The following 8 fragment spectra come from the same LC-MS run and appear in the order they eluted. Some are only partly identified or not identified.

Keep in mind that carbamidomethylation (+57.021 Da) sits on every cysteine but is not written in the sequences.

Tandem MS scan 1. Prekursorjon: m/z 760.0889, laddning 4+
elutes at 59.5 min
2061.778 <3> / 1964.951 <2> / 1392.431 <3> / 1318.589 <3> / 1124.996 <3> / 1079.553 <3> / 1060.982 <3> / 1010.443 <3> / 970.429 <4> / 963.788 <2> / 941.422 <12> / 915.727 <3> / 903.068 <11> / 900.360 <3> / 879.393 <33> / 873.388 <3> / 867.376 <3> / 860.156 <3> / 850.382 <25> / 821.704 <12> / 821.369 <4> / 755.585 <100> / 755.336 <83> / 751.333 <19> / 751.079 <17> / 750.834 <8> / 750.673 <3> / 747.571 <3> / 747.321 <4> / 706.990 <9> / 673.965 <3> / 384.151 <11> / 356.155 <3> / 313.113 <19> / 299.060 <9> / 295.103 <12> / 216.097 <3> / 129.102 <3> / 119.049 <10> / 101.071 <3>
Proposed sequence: QSNASSDVEVEEKETSVSKEDTDHEEK via the M+1 peak, probability 90%
Cleavages seen: 7 of 26; Protein: PC4 and SFRS1-interacting protein (PSIP1, O75475); Organism: Homo sapiens; Residues the ladder does not order: Q1-S2, D7-E9, E11-K27
Fragment assignments:
  101.071 a1
  129.102 y1-H2O
  216.097 b2
  313.113 b3-NH3
  384.151 b4-NH3
  673.965 y17^3+
  706.990 y18^3+
  755.336 p-H2O^4+
  755.585 p-NH3^4+
  821.369 y21^3+
  821.704 y21^3+ iso1
  850.382 y22^3+
  879.393 y23^3+
  900.360 b9-H2O
  903.068 y24^3+
  1010.443 y17^2+
  1318.589 y23^2+

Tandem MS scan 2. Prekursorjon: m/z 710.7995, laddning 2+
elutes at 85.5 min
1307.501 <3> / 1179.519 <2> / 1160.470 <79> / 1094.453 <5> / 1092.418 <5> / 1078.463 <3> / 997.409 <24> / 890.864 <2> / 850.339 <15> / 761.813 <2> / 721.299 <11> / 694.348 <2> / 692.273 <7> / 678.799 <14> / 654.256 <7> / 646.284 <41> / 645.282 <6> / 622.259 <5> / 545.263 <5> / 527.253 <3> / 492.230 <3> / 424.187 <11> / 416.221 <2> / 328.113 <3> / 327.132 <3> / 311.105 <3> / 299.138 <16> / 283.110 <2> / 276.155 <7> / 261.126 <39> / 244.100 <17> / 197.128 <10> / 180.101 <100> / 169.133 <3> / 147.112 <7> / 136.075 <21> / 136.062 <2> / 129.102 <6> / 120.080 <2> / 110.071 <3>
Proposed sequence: LM[Oxidation]YFENDSEEK, probability 99%
Cleavages seen: 8 of 10; Protein: Unconventional myosin-X (MYO10, Q9HD67); Organism: Homo sapiens; Residues the ladder does not order: N6-D7, S8-E9
Fragment assignments:
  120.080 imm F
  129.102 y1-H2O
  136.075 imm Y
  147.112 y1
  197.128 b2-CH4SO
  261.126 b2
  276.155 y2
  283.110 internal M[Oxidation]Y-CO
  311.105 internal M[Oxidation]Y
  424.187 b3
  492.230 y4
  622.259 y10-CH4SO^2+
  654.256 y10^2+
  678.799 p-CH4SO^2+
  721.299 y6
  850.339 y7
  997.409 y8
  1160.470 y9
  1307.501 y10

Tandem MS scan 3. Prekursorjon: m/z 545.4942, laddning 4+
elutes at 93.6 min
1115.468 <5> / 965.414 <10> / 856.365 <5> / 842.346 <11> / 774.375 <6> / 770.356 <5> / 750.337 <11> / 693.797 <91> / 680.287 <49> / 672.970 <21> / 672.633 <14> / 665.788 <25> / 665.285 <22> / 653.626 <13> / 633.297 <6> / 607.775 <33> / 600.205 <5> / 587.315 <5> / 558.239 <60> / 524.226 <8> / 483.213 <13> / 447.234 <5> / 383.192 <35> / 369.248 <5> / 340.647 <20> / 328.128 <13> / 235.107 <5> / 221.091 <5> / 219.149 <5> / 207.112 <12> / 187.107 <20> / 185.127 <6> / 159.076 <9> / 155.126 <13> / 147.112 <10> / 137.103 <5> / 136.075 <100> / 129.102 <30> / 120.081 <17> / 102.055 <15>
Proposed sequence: YGKESDLGDVSEEHGEWNK, probability 99%
Cleavages seen: 11 of 18; Protein: Centrosomal protein of 97 kDa (CEP97, Q8IW35); Organism: Homo sapiens; Residues the ladder does not order: K3-D6, S11-E13, G15-E16, W17-N18
Fragment assignments:
  102.055 imm E
  129.102 y1-H2O
  136.075 imm Y
  147.112 y1
  187.107 internal VS
  221.091 b2
  340.647 b6^2+
  447.234 y3
  483.213 b9^2+
  558.239 y9^2+
  607.775 y10^2+
  633.297 y5
  653.626 y17^3+
  665.285 y11^2+
  665.788 y11^2+ iso1
  672.633 y18^3+
  672.970 y18^3+ iso1
  680.287 b6
  693.797 y12^2+
  750.337 y13^2+
  770.356 y6
  965.414 b9
  1115.468 y9

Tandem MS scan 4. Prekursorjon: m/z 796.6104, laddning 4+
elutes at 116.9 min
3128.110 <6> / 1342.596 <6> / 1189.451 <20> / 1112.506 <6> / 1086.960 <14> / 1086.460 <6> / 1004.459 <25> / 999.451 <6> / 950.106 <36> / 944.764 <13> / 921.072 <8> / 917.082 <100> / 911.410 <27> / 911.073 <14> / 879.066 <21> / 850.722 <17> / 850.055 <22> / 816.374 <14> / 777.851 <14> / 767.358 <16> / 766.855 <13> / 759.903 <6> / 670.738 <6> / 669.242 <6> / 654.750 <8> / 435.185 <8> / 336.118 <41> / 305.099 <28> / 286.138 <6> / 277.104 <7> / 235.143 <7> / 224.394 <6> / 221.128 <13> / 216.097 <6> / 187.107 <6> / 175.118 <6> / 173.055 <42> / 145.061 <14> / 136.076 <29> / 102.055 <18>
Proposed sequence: [Carbamyl]-EYVNSTSEESHDEDEIRPVQQQDLHR, probability 90%
Cleavages seen: 8 of 25; Protein: Outer mitochondrial transmembrane helix translocase (ATAD1, Q8NBU5); Organism: Homo sapiens; Residues the ladder does not order: S7-D14, E15-H25
Fragment assignments:
  102.055 imm E
  136.076 imm Y
  145.061 a1
  173.055 b1
  175.118 y1
  336.118 b2
  435.185 b3
  759.903 y12^2+
  816.374 y20^3+
  850.055 y21^3+
  879.066 y22^3+
  917.082 y23^3+
  950.106 y24^3+
  1004.459 y25^3+

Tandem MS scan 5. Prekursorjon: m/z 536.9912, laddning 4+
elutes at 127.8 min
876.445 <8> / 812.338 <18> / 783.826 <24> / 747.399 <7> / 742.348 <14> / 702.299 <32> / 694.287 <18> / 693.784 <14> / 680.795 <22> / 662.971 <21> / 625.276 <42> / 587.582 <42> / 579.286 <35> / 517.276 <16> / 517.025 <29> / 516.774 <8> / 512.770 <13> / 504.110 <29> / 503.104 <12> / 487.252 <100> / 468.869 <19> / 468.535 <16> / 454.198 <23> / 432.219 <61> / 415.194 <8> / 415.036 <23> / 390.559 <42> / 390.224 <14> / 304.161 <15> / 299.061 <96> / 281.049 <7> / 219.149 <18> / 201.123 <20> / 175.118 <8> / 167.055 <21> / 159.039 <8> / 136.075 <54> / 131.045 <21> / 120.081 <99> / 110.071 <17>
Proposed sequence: [Carbamyl]-DLLHNEDRHDDYFQER, probability 99%
Cleavages seen: 9 of 15; Protein: Cleavage and polyadenylation specificity factor subunit 7 (CPSF7, Q8N684); Organism: Homo sapiens; Residues the ladder does not order: N5-D11
Fragment assignments:
  110.071 imm H
  120.081 imm F
  131.045 a1
  136.075 imm Y
  159.039 b1
  175.118 y1
  304.161 y2
  415.194 y3-NH3
  432.219 y3
  468.535 b11^3+
  468.869 b11^3+ iso1
  579.286 y4
  587.582 y13^3+
  625.276 y14^3+
  662.971 y15^3+
  693.784 b11-NH3^2+
  694.287 b11-NH3^2+ iso1
  702.299 b11^2+
  742.348 y5
  783.826 b12^2+
  812.338 y12^2+

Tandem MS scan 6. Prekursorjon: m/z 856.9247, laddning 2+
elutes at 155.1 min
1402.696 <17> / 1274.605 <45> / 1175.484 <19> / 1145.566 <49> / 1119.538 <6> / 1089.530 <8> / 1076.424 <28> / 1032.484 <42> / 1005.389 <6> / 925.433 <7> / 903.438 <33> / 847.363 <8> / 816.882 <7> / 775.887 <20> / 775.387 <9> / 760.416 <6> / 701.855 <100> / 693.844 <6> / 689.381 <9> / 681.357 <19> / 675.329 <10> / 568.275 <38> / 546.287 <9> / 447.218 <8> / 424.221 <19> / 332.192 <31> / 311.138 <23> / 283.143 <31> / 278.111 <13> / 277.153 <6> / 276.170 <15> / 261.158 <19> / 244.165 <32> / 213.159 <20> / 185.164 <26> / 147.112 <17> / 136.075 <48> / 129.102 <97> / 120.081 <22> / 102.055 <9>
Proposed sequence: YFKELEDLEVDGQK, probability 99%
Cleavages seen: 12 of 13; Protein: RNA cytosine C(5)-methyltransferase NSUN2 (NSUN2, Q08J23); Organism: Homo sapiens; Residues the ladder does not order: G12-Q13
Fragment assignments:
  102.055 imm E
  120.081 imm F
  129.102 y1-H2O
  136.075 imm Y
  147.112 y1
  276.170 internal FK
  283.143 a2
  311.138 b2
  332.192 y3
  447.218 y4
  546.287 y5
  568.275 b4
  675.329 y6
  681.357 b5
  701.855 y12^2+
  775.387 y13^2+
  903.438 y8
  925.433 b7
  1032.484 y9
  1145.566 y10
  1274.605 y11
  1402.696 y12

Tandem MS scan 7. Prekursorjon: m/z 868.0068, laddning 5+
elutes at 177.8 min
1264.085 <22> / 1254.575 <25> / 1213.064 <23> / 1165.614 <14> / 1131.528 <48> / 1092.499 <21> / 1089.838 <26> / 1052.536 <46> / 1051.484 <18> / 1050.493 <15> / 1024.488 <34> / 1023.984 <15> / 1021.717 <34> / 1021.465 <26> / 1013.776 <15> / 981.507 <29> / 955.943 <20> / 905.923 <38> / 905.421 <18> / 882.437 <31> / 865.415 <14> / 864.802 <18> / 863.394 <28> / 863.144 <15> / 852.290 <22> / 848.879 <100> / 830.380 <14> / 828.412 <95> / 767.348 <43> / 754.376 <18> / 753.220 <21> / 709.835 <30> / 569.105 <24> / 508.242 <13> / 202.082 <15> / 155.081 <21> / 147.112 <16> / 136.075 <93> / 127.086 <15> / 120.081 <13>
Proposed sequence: GPVGDSHLGEIWVNSPHTASGYYTIYDSETLQADHFNTR via the M+1 peak, probability 60%
Fragment assignments:
  120.081 imm F
  127.086 a2
  136.075 imm Y
  155.081 b2
  709.835 y12^2+
  767.348 y13^2+
  848.879 y14^2+
  905.421 y15^2+
  905.923 y15^2+ iso1
  955.943 y16^2+
  1131.528 b22^2+
  1213.064 b23^2+
  1254.575 b24-H2O^2+

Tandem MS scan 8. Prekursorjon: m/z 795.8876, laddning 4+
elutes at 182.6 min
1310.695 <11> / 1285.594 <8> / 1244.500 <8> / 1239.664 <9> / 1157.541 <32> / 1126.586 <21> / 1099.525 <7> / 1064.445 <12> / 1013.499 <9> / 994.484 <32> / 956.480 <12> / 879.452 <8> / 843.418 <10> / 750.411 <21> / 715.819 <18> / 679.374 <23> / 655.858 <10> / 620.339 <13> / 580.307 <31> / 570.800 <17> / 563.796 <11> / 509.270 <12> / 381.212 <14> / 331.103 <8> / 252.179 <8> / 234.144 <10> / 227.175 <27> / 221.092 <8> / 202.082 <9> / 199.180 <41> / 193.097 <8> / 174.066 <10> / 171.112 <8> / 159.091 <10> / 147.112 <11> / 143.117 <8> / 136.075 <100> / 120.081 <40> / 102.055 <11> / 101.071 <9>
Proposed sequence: LLAETHYQLGLAYGYNSQYDEAVAQFSK via the M+1 peak, probability 85%
Cleavages seen: 16 of 27; Protein: Nuclear autoantigenic sperm protein (NASP, P49321); Organism: Homo sapiens; Residues the ladder does not order: A3-Q8, L9-G10, Y13-S17
Fragment assignments:
  101.071 imm Q
  102.055 imm E
  120.081 imm F
  136.075 imm Y
  143.117 internal LG-CO
  147.112 y1
  171.112 internal LG
  193.097 internal YG-CO
  199.180 a2
  202.082 internal NS
  221.092 internal YG
  227.175 b2
  234.144 y2
  381.212 y3
  509.270 y4
  563.796 b10^2+
  580.307 y5
  620.339 b11^2+
  655.858 b12^2+
  679.374 y6
  750.411 y7
  879.452 y8
  956.480 b8
  994.484 y9
  1126.586 b10
  1157.541 y10
  1239.664 b11
  1285.594 y11
  1310.695 b12

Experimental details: Organism(s): Homo sapiens. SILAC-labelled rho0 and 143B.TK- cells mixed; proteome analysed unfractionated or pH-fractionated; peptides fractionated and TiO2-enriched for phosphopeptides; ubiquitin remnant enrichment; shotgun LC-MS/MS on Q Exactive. Experimental condition: material: cells; strain: 143B.TK- and its rho0 derivative (mixed); method: SILAC labelling, Q Exactive; silac mix: rho0 cells versus parental 143B.TK- cells; fraction: pH 4. The protease used was trypsin. The spectra were recorded with HCD fragmentation.